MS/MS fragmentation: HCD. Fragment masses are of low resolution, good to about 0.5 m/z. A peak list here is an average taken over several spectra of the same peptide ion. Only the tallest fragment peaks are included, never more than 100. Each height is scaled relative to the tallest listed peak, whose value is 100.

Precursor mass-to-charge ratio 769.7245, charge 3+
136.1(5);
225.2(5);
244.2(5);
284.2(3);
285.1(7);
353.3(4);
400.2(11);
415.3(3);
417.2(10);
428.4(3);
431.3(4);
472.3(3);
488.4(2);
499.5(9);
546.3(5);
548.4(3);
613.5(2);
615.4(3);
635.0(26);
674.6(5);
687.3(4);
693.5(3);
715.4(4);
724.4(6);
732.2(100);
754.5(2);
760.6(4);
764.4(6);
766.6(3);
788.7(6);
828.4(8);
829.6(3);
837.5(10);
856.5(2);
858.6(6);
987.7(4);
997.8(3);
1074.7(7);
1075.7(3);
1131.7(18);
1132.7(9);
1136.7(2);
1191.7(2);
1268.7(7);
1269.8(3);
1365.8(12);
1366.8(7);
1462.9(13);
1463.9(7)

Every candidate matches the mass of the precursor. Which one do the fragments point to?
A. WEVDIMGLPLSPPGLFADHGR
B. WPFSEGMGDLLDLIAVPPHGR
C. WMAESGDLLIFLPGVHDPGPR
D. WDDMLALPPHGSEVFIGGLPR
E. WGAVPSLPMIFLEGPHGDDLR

Best fit: D

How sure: near certain
Peak labels:
284.2 b2-H2O+
400.2 b3-NH3+
417.2 b3+
499.5 y5+
548.4 b4+
635.0 y12++
674.6 y13-H2O++
732.2 y14++
788.7 y15++
828.4 b7-NH3+
829.6 b7-NH3+ isotope
858.6 y8+
987.7 y9+
1074.7 y10+
1075.7 y10+ isotope
1131.7 y11+
1132.7 y11+ isotope
1268.7 y12+
1269.8 y12+ isotope
1365.8 y13+
1366.8 y13+ isotope
1462.9 y14+
1463.9 y14+ isotope